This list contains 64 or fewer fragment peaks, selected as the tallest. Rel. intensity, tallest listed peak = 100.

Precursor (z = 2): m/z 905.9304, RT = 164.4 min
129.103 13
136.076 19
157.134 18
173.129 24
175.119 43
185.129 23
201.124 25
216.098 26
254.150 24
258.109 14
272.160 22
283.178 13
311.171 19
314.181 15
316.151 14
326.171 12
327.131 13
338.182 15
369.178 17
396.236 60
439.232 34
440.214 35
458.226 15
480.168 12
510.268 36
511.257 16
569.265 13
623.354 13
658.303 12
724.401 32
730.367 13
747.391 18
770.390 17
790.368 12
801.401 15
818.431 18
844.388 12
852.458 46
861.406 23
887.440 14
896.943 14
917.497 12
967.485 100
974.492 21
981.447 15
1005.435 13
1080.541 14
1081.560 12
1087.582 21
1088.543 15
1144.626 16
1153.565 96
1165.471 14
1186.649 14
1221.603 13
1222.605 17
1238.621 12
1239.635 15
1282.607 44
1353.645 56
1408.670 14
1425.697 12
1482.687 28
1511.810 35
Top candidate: GASLEAEWN(+0.98)QTLATYR, 90%
Calculated mass: 1809.8533 Da; Backbone bonds with an ion: 13 of 15; Stretches of unproven order: G1-S3
Annotation:
m/z 175.119: y1
m/z 338.182: y2
m/z 439.232: y3
m/z 510.268: y4
m/z 623.354: y5
m/z 724.401: y6
m/z 852.458: y7
m/z 967.485: y8
m/z 1153.565: y9
m/z 1282.607: y10
m/z 1353.645: y11
m/z 1482.687: y12
m/z 216.098: b3
m/z 458.226: b5
m/z 658.303: b7
m/z 844.388: b8
m/z 311.171: b4-H2O
m/z 440.214: b5-H2O
m/z 511.257: b6-H2O
m/z 157.134: internal LA-CO
m/z 173.129: internal SL-CO
m/z 185.129: internal LA
m/z 201.124: internal SL
m/z 254.150: internal ASL-H2O
m/z 272.160: internal ASL
m/z 136.076: immonium Y

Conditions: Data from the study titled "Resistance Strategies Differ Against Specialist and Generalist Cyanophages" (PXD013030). Digestion protease: trypsin. Spectra from Q Exactive, fragmentation method HCD.